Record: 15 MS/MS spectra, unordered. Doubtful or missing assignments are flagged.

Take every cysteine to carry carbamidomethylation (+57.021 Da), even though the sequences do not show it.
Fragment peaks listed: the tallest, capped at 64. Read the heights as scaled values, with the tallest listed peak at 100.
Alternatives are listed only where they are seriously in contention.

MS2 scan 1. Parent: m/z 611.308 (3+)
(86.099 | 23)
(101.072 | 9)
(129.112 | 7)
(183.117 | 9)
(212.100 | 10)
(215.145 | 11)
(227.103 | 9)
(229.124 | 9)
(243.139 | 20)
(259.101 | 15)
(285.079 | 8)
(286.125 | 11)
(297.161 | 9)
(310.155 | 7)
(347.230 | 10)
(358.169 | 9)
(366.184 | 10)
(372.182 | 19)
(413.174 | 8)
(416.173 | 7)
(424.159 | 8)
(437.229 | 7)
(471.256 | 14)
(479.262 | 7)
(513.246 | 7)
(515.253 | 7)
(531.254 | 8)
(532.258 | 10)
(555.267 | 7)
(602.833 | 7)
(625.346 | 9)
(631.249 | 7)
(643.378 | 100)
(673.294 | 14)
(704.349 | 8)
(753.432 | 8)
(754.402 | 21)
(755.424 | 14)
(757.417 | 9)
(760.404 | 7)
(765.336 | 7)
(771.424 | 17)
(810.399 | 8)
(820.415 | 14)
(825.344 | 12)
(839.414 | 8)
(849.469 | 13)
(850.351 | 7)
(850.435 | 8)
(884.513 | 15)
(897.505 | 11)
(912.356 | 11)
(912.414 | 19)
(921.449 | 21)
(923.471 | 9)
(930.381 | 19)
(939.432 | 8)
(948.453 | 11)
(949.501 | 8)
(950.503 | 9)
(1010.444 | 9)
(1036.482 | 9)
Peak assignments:
mz,ion
347.23,y3
643.38,y6
771.42,y7
884.51,y8
372.18,b3
673.29,b6
753.43,y7-H2O
754.40,y7-NH3
86.10,L/I immonium
Leading candidate: IEEVSDTSSLQPQASLK (confidence 90%)
Share of listed intensity explained: 30% | Backbone bonds with an ion: 6 of 16 | Precursor neutral mass: 1830.902 Da | Residues whose order the peaks leave open: I1-E3, V4-D6, T7-S9, P12-A14, S15-K17

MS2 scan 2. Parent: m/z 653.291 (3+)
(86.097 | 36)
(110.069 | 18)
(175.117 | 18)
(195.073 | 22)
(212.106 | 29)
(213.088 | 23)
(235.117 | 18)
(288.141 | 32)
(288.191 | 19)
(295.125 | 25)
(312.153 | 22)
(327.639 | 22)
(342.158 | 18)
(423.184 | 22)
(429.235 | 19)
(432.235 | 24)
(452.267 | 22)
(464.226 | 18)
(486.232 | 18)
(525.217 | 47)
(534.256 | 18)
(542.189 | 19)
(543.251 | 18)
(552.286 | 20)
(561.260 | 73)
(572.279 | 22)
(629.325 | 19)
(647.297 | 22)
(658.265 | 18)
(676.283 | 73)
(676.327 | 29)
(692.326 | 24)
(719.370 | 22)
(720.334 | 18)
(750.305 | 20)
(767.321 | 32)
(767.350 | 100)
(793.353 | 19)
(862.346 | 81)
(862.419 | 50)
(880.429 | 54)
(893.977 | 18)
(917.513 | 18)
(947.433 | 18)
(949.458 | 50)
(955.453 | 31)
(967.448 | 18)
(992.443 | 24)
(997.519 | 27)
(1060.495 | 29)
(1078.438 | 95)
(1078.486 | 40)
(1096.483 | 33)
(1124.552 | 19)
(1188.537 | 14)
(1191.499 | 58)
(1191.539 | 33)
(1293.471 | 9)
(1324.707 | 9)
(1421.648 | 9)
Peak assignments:
mz,ion
175.12,y1
561.26,y4
676.28,y5
1078.44,y8
1191.54,y9
525.22,b4
327.64,b5++
767.35,b6
880.43,b7
967.45,b8
1096.48,b9
543.25,y4-H2O
658.27,y5-H2O
750.31,b6-NH3
862.42,b7-H2O
949.46,b8-H2O
1078.49,b9-H2O
647.30,precursor-H2O+++
86.10,L/I immonium
110.07,H immonium
Leading candidate: HVCQEIISEWDEQER (confidence 99%)
Share of listed intensity explained: 47% | Backbone bonds with an ion: 9 of 14 | Precursor neutral mass: 1956.851 Da | Residues whose order the peaks leave open: H1-Q4, E12-E14

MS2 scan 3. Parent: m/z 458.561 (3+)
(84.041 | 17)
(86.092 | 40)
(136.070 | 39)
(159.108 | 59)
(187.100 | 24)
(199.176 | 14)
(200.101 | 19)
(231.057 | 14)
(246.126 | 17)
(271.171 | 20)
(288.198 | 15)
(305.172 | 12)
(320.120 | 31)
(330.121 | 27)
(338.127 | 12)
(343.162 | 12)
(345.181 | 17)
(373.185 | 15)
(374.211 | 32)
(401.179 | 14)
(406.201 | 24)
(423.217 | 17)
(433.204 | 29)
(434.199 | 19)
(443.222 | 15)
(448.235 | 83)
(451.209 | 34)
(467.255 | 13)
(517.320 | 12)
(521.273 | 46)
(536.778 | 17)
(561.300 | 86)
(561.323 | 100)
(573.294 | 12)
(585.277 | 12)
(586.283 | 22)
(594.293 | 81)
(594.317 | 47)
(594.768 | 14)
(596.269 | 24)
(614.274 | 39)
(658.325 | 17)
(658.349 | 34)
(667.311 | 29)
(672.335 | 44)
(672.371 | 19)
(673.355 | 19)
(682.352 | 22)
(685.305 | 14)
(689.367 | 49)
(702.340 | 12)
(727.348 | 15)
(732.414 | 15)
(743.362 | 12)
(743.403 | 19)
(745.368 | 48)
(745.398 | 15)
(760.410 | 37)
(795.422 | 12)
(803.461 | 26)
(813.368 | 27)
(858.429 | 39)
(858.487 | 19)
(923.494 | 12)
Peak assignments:
mz,ion
288.20,y2
448.24,y3
561.32,y4
689.37,y5
760.41,y6
923.49,y7
338.13,b3
451.21,b4
614.27,b5
685.31,b6
813.37,b7
271.17,y2-NH3
672.34,y5-NH3
320.12,b3-H2O
433.20,b4-H2O
596.27,b5-H2O
667.31,b6-H2O
423.22,a4
586.28,a5
Leading candidate: YSSLYAQLCLR (confidence 99%)
Share of listed intensity explained: 36% | Backbone bonds with an ion: 7 of 10 | Precursor neutral mass: 1372.661 Da | Residues whose order the peaks leave open: Y1-S3, L10-R11

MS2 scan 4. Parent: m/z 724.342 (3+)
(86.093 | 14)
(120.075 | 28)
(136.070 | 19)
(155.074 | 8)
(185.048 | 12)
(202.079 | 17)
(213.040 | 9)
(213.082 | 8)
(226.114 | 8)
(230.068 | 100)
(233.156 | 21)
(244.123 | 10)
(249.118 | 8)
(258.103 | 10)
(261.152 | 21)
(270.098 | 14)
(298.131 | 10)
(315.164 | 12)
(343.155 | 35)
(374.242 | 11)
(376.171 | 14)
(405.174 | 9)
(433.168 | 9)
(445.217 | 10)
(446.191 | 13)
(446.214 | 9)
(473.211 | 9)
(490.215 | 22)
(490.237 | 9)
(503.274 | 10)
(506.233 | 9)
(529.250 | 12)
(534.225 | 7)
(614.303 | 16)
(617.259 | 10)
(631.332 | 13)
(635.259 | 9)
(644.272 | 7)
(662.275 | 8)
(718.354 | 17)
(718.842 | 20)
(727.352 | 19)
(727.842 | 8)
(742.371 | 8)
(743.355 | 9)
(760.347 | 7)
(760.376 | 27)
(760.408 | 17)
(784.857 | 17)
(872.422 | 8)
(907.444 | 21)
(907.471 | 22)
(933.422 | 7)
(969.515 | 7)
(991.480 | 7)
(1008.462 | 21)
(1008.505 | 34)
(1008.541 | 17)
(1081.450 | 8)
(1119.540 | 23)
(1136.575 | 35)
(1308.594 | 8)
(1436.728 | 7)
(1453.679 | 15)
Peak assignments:
mz,ion
261.15,y2
374.24,y3
503.27,y4
631.33,y5
760.38,y6
907.44,y7
1008.51,y8
1136.58,y9
1453.68,y12
727.35,y12++
784.86,y13++
343.16,b3
490.24,b4
718.35,b6
872.42,b8
244.12,y2-NH3
614.30,y5-NH3
742.37,y6-H2O
743.36,y6-NH3
445.22,y7-H2O++
991.48,y8-NH3
1119.54,y9-NH3
718.84,y12-NH3++
473.21,b4-NH3
202.08,a2
315.16,a3
405.17,FEQ internal
433.17,DPGY internal
86.09,L/I immonium
Leading candidate: DNIFIDPGYQTFEQELNK (confidence 99%)
Share of listed intensity explained: 48% | Backbone bonds with an ion: 13 of 17 | Precursor neutral mass: 2170.004 Da | Residues whose order the peaks leave open: D1-I3, P7-G8, N17-K18

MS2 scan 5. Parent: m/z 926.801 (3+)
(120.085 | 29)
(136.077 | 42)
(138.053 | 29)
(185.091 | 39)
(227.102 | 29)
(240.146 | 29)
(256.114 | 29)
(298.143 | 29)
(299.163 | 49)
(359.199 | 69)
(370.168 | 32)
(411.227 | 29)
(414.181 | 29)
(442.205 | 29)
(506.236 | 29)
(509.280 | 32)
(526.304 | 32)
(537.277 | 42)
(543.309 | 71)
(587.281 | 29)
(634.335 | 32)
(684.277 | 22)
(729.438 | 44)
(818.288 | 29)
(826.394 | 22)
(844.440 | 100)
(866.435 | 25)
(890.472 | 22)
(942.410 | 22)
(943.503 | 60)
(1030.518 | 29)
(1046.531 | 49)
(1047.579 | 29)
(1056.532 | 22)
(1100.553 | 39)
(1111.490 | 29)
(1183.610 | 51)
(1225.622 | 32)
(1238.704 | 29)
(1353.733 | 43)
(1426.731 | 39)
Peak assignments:
mz,ion
359.20,y3
729.44,y7
844.44,y8
943.50,y9
1353.73,y13
298.14,b3
526.30,y5-NH3
537.28,b6-H2O
Leading candidate: EAPGSLLLCSAPSAAPEALVDSVIAPSR (confidence 60%)
Precursor neutral mass: 2777.381 Da

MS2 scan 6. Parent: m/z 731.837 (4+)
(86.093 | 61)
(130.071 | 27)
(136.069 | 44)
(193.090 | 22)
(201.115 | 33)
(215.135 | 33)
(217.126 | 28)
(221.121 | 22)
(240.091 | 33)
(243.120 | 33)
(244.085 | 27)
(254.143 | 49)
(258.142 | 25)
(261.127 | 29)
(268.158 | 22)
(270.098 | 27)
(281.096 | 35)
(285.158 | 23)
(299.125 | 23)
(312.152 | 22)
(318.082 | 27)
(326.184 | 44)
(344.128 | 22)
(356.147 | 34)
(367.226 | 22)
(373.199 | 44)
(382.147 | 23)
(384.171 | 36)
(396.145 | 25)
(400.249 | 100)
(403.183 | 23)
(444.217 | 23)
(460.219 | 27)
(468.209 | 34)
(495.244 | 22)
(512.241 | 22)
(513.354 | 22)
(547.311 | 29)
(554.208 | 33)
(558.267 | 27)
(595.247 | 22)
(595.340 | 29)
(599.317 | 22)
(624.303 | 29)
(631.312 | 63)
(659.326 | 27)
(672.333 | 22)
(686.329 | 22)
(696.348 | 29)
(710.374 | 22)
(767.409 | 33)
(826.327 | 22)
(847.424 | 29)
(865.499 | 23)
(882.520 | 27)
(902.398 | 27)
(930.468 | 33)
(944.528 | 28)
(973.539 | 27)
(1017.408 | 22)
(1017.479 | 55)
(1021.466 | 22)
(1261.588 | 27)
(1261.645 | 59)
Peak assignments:
mz,ion
547.31,y6
710.37,y7
767.41,y8
930.47,y9
1261.65,y12
631.31,y12++
444.22,b4
672.33,b6
Leading candidate: IGWSLDSCSTQLGEEPFSYGYGGTGKK (confidence 90%)
Share of listed intensity explained: 14% | Backbone bonds with an ion: 7 of 26 | Precursor neutral mass: 2923.319 Da | Residues whose order the peaks leave open: I1-S4, L5-D6, S7-E15, P16-S18, G22-K27

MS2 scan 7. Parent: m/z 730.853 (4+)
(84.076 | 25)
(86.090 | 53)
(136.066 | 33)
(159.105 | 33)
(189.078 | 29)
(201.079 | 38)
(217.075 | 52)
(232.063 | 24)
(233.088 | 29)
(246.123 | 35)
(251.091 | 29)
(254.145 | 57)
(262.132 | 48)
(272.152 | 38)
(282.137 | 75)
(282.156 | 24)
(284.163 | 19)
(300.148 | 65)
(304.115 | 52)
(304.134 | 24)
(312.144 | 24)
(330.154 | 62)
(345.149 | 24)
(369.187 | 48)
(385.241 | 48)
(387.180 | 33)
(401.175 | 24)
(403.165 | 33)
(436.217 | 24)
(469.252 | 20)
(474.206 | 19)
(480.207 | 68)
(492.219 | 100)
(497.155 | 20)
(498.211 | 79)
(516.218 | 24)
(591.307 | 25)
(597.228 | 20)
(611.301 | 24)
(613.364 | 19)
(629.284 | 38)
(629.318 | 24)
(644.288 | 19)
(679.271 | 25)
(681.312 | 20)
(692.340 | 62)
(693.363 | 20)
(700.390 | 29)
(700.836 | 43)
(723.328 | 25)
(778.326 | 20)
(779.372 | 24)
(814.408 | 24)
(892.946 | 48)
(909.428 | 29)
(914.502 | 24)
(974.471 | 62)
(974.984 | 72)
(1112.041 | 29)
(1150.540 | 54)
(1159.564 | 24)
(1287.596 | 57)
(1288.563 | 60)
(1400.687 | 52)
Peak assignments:
mz,ion
591.31,y5
692.34,y6
644.29,y11++
700.84,y12++
892.95,y16++
974.47,y17++
387.18,b4
629.32,b6
498.21,b5-H2O
611.30,b6-H2O
Leading candidate: [Acetyl]-ASVSELACIYSALILHDDEVTVTEDK (confidence 90%)
Share of listed intensity explained: 17% | Backbone bonds with an ion: 8 of 25 | Precursor neutral mass: 2919.383 Da | Residues whose order the peaks leave open: A1-S4, E5-L6, A7-I9, S11-I14, H16-V20, V22-K26

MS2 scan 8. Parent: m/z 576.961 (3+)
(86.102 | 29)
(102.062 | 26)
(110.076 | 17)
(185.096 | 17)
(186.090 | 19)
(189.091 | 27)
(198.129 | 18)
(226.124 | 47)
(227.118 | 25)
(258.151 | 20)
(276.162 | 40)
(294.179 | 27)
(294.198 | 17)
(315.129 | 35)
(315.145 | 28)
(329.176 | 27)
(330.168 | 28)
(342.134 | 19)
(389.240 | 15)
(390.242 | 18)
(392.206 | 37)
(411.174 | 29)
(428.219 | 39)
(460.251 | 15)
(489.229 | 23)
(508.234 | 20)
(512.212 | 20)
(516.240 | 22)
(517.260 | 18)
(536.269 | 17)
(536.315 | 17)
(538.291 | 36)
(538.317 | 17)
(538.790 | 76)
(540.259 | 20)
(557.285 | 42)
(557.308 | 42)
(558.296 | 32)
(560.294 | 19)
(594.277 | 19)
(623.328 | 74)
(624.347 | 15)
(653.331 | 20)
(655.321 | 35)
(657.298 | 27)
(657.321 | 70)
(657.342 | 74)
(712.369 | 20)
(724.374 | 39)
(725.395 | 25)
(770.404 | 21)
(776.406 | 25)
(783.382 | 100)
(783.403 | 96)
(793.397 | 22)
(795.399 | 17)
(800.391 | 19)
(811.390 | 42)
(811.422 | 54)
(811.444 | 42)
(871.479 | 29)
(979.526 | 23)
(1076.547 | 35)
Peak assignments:
mz,ion
460.25,y5
557.31,y6
783.40,y8
392.21,y8++
979.53,y10
538.79,y11++
186.09,b2
315.13,b3
428.22,b4
653.33,b6
258.15,y3-NH3
508.23,b5-NH3
Leading candidate: ANELPQPPVPEPANAGK (confidence 99%)
Share of listed intensity explained: 22% | Backbone bonds with an ion: 8 of 16 | Precursor neutral mass: 1727.861 Da | Residues whose order the peaks leave open: A1-N2, P5-Q6, P8-V9, P10-E11, A13-K17

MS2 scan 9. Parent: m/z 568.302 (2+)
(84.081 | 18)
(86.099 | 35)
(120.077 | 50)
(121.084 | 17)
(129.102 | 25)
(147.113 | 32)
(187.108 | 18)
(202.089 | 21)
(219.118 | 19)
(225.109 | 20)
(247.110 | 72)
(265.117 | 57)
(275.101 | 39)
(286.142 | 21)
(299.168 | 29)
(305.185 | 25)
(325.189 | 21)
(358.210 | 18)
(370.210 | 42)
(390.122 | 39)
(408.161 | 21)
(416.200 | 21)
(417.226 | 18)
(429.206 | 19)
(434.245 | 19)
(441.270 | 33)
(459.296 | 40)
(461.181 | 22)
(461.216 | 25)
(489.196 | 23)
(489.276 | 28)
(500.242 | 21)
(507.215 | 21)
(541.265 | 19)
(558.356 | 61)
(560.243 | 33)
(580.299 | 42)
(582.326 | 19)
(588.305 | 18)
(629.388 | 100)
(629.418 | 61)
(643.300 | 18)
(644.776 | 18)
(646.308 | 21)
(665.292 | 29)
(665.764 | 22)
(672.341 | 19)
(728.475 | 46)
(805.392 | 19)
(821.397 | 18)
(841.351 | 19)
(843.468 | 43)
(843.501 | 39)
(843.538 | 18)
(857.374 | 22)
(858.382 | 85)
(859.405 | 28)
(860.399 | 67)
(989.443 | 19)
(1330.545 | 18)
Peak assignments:
mz,ion
147.11,y1
459.30,y4
558.36,y5
629.39,y6
728.48,y7
843.50,y8
507.22,b4
805.39,b7
129.10,y1-H2O
275.10,b2-H2O
390.12,b3-H2O
489.20,b4-H2O
560.24,b5-H2O
858.38,b8-H2O
859.41,b8-NH3
265.12,a2
286.14,DVA internal
370.21,AVQA internal
84.08,K-NH3 immonium
86.10,L/I immonium
Leading candidate: EYDVAVQAIK (confidence 99%)
Share of listed intensity explained: 44% | Backbone bonds with an ion: 7 of 9 | Precursor neutral mass: 1134.589 Da | Residues whose order the peaks leave open: E1-Y2, A8-I9

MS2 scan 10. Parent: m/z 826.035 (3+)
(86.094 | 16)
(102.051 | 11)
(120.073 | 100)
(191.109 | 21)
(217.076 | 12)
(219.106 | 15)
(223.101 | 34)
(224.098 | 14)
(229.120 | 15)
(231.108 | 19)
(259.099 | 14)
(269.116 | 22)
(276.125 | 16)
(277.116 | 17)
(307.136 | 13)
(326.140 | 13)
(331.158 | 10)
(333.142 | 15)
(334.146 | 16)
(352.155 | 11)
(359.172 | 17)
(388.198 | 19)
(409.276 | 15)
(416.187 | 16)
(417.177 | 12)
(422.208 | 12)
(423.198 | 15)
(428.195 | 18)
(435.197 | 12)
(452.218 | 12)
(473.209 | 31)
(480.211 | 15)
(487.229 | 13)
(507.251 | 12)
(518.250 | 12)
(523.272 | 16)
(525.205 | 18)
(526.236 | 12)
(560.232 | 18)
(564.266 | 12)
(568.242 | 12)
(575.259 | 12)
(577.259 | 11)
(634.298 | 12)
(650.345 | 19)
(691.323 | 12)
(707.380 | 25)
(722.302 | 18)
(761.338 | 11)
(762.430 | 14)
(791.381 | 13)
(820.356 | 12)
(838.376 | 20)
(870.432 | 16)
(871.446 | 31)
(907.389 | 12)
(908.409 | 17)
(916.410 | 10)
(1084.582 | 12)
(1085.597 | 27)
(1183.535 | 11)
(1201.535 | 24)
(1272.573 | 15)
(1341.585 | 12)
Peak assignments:
mz,ion
423.20,b4
634.30,b7
691.32,b8
838.38,b9
1201.54,b12
1272.57,b13
334.15,y3-NH3
1183.54,b12-H2O
1341.59,b14-H2O
820.36,precursor-NH3+++
Leading candidate: AFFGGPGGFSFEASGPGNFFFQFG (confidence 90%)
Share of listed intensity explained: 14% | Backbone bonds with an ion: 6 of 23 | Precursor neutral mass: 2475.083 Da | Residues whose order the peaks leave open: A1-G4, G5-G7, S10-E12, S14-G24

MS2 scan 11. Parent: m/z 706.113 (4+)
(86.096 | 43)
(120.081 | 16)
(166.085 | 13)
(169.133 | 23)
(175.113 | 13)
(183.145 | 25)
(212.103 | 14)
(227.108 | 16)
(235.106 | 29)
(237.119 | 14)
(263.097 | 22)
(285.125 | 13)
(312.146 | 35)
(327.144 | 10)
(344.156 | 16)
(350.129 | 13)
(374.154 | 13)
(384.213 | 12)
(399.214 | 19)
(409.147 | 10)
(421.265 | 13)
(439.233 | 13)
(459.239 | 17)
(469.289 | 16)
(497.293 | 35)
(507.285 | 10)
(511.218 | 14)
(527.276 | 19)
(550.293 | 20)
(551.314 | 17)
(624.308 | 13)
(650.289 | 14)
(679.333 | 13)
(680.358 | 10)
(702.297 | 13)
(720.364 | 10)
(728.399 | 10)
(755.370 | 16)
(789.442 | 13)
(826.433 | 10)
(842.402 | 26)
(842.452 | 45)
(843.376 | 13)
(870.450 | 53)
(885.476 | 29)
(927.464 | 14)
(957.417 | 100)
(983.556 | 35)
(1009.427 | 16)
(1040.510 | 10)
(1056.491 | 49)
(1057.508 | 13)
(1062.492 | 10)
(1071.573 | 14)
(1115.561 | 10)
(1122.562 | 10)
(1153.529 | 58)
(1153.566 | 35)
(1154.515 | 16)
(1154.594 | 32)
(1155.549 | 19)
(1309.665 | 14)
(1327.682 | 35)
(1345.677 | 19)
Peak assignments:
mz,ion
550.29,y4
679.33,y5
842.40,y6
957.42,y7
1056.49,y8
1153.57,y9
497.29,b4
870.45,b7
1345.68,b12
1154.59,y20-NH3++
1327.68,b12-H2O
469.29,a4
842.45,a7
86.10,L/I immonium
120.08,F immonium
Leading candidate: VIFHPEFLSSTSPLLPVDYEEFVR (confidence 90%)
Share of listed intensity explained: 40% | Backbone bonds with an ion: 9 of 23 | Precursor neutral mass: 2820.423 Da | Residues whose order the peaks leave open: V1-H4, P5-F7, L8-S12, P13-L15, E21-R24

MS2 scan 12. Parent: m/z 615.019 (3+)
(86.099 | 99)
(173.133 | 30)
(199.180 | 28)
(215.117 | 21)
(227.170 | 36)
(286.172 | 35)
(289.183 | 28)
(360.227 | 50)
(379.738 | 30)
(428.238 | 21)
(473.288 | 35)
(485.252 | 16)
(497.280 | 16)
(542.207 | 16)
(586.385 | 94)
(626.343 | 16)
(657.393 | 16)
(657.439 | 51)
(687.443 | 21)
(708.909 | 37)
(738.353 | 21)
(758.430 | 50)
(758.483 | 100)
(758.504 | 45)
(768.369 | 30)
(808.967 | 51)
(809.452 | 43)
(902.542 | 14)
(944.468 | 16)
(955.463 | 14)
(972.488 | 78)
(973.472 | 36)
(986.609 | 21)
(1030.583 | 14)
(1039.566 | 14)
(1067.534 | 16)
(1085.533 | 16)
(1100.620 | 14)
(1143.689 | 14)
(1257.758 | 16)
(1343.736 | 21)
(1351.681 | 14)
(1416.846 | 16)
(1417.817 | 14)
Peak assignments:
mz,ion
289.18,y3
360.23,y4
586.39,y6
657.44,y7
758.48,y8
379.74,y8++
1100.62,y12
972.49,b10
1067.53,b11-H2O
86.10,L/I immonium
Leading candidate: VSLLGWSDGGITALIAAAK (confidence 90%)
Share of listed intensity explained: 40% | Backbone bonds with an ion: 7 of 18 | Precursor neutral mass: 1842.035 Da | Residues whose order the peaks leave open: V1-S7, D8-G10, A17-K19

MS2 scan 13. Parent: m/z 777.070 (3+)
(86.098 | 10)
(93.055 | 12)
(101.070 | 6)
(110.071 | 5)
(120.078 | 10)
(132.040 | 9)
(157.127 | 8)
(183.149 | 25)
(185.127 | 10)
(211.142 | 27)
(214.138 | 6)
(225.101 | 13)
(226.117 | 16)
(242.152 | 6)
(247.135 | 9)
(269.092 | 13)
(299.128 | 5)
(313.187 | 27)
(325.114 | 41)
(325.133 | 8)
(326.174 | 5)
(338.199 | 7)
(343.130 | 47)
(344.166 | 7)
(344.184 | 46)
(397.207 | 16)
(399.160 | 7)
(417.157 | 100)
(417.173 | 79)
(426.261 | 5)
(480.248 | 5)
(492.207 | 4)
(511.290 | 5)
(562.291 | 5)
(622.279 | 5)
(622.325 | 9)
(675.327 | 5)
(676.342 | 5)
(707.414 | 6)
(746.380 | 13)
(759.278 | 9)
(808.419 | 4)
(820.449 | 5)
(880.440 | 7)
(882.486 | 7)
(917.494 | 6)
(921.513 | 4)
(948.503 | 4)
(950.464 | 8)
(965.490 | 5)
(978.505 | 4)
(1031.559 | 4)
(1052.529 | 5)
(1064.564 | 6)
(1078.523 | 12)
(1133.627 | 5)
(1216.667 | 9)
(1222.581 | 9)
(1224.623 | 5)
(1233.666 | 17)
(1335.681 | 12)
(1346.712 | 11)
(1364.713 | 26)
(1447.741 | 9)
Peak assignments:
mz,ion
344.18,y3
965.49,y9
1447.74,y13
185.13,b2
313.19,b3
426.26,b4
882.49,b8
1233.67,b11
1364.71,b12
326.17,y3-H2O
1078.52,y10-H2O
1216.67,b11-NH3
1346.71,b12-H2O
397.21,PIAD internal
86.10,L/I immonium
101.07,Q immonium
110.07,H immonium
Leading candidate: ALQLLDEVLHTMPIADPQPLD (confidence 90%)
Share of listed intensity explained: 27% | Backbone bonds with an ion: 7 of 20 | Precursor neutral mass: 2328.188 Da | Residues whose order the peaks leave open: A1-L2, L5-V8, L9-T11, P13-Q18, P19-D21

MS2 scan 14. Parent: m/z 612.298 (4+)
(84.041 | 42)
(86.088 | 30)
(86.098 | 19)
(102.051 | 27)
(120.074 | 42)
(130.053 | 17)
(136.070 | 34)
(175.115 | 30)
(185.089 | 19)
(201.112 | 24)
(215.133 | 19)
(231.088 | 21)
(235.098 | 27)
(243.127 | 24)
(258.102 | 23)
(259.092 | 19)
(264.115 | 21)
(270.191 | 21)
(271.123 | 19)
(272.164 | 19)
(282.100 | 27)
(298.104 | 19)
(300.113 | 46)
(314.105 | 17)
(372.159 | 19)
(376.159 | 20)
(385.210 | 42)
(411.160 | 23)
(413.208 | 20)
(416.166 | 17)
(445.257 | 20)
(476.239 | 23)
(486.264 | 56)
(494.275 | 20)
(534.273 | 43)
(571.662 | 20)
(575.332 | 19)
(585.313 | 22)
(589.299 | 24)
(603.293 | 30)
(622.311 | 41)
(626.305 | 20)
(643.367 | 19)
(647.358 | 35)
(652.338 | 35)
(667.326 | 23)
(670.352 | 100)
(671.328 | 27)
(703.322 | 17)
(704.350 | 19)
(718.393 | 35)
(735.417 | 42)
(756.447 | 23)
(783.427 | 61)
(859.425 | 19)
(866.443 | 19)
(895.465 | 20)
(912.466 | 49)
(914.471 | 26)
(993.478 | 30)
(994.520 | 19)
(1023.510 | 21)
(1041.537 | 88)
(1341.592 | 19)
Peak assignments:
mz,ion
622.31,y5
735.42,y6
993.48,y8
270.19,b2
385.21,b3
486.26,b4
670.35,b6
783.43,b7
912.47,b8
1041.54,b9
476.24,y4-NH3
652.34,b6-H2O
895.47,b8-NH3
1023.51,b9-H2O
86.10,L/I immonium
Leading candidate: RIDTPSLEEPSDLEELEQFAK (confidence 90%)
Share of listed intensity explained: 35% | Backbone bonds with an ion: 10 of 20 | Precursor neutral mass: 2445.163 Da | Residues whose order the peaks leave open: R1-I2, P5-S6, P10-L13, E17-K21

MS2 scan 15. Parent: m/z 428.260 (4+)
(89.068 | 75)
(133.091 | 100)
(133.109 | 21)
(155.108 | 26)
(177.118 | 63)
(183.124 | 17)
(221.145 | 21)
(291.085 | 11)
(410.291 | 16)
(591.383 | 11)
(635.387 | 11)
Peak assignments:
mz,ion
635.39,y11++
221.15,b4++
Leading candidate: ALQKLQAERDALILK (confidence 60%)
Precursor neutral mass: 1709.011 Da

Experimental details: The sample is from Homo sapiens. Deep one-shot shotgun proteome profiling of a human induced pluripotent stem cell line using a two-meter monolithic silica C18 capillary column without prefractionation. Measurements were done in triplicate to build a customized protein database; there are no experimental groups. Tryptic digest of 4 µg cell lysate injected directly onto a 2 m, 100 µm i.d. monolithic silica C18 capillary column; 8 h gradient at 500 nL/min; TripleTOF 5600; triplicate measurements. Digestion: trypsin. Instrument = TripleTOF 5600.